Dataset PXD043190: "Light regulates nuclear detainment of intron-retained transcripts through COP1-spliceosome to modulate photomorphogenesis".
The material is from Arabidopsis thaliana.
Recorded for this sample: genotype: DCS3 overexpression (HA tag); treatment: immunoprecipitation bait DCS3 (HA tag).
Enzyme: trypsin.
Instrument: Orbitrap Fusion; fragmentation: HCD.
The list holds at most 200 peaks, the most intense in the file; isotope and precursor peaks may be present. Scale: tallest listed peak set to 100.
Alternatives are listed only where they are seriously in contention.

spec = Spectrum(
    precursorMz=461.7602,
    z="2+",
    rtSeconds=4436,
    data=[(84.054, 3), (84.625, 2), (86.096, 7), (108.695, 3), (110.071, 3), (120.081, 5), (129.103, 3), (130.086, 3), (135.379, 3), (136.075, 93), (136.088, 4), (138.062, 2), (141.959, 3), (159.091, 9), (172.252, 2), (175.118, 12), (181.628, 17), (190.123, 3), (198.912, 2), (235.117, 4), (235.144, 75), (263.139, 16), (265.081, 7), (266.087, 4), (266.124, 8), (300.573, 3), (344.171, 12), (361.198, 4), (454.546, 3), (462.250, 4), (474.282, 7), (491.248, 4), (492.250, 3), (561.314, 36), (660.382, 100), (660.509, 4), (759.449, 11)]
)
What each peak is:
m/z 86.096: Imm-L/I
m/z 136.075: Imm-Y
m/z 159.091: Imm-W
m/z 175.118: y1
m/z 235.144: a2
m/z 263.139: b2
m/z 344.171: y2-NH3
m/z 361.198: y2
m/z 474.282: y3
m/z 561.314: y4
m/z 660.382: y5
m/z 759.449: y6
Peptide matches:
1. YVVSLWR (0.99)
Formula: C45H67N11O10
Calculated monoisotopic mass: 921.5072 Da
Intensity explained: 79%
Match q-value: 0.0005
Precursor neutral mass: 921.506 Da